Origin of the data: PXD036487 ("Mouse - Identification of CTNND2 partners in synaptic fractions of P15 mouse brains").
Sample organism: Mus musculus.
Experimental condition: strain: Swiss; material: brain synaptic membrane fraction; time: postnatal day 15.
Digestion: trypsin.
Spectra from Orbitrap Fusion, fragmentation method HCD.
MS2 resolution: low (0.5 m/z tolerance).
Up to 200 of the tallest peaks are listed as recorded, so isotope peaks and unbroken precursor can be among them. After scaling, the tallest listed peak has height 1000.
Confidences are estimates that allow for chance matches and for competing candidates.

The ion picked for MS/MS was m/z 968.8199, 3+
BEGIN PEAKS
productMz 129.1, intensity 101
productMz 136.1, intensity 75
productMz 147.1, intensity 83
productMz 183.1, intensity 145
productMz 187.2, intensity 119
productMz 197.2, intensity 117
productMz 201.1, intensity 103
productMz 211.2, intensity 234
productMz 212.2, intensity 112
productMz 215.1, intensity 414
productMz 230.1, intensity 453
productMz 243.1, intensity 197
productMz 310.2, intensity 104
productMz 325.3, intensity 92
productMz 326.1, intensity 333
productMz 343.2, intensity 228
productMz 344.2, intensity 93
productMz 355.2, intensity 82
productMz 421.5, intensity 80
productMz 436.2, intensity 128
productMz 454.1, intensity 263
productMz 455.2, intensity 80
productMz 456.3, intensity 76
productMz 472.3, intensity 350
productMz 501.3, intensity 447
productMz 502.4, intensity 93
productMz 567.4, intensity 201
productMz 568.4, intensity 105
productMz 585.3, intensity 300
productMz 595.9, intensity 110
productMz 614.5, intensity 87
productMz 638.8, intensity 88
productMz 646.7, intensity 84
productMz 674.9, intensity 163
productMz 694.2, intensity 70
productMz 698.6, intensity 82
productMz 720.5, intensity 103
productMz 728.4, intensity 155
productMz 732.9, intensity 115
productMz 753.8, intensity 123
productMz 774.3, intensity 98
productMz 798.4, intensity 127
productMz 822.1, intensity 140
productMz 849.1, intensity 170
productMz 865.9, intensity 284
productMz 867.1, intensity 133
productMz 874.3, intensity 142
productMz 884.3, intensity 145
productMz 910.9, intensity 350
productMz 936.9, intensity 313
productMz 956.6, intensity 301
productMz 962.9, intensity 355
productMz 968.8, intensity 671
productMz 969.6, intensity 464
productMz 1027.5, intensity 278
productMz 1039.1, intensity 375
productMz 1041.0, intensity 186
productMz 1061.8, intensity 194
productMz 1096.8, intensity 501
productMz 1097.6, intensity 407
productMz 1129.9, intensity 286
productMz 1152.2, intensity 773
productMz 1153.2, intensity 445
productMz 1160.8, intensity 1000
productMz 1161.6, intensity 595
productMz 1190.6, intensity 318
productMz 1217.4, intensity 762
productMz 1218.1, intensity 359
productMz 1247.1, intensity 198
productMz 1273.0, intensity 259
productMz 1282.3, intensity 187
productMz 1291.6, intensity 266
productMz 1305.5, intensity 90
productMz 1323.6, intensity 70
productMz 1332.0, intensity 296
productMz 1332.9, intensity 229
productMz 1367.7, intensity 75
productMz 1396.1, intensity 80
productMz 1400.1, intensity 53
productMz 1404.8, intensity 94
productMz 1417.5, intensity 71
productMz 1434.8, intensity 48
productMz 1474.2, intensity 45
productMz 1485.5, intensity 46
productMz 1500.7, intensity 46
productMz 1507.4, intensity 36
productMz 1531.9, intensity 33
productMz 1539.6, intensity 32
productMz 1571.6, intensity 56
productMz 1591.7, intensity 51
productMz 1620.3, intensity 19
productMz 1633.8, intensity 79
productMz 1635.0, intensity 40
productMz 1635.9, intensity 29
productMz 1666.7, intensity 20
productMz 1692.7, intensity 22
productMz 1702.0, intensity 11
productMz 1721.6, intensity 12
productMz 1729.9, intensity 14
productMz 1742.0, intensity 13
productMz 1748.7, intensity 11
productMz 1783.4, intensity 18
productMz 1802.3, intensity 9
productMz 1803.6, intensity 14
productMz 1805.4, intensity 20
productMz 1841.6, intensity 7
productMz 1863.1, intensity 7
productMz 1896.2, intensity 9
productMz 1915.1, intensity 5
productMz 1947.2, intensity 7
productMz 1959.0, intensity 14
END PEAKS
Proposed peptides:
#1 EITQIQDTNDINDITYADLNLPKEK, 0.99
Elemental formula: C125H202N32O47 | Explained intensity: 44%
Peak annotations: y1-H2O = 129.1, Imm-Y = 136.1, y1 = 147.1, a2 = 215.1, b2 = 243.1, b3-H2O = 326.1, y7++ = 421.5, b4-H2O = 454.1, b4 = 472.3, y4 = 501.3, y4 isotope = 502.4, b5-H2O = 567.4, b5 = 585.3, y10++ = 595.9, y5 = 614.5, y6 = 728.4, y20+++ = 774.3, b14-H2O++ = 798.4, y15++ = 874.3, y8 = 956.6, precursor-H2O+++ = 962.9, y9 = 1027.5, y18++ = 1039.1, y19++ = 1096.8, y20++ = 1160.8, y10 = 1190.6, y21++ = 1217.4, y11 = 1291.6, y23++ = 1332.0, b12-H2O = 1367.7, y12 = 1404.8, b13 = 1500.7, y14 = 1633.8, y14 isotope = 1635.0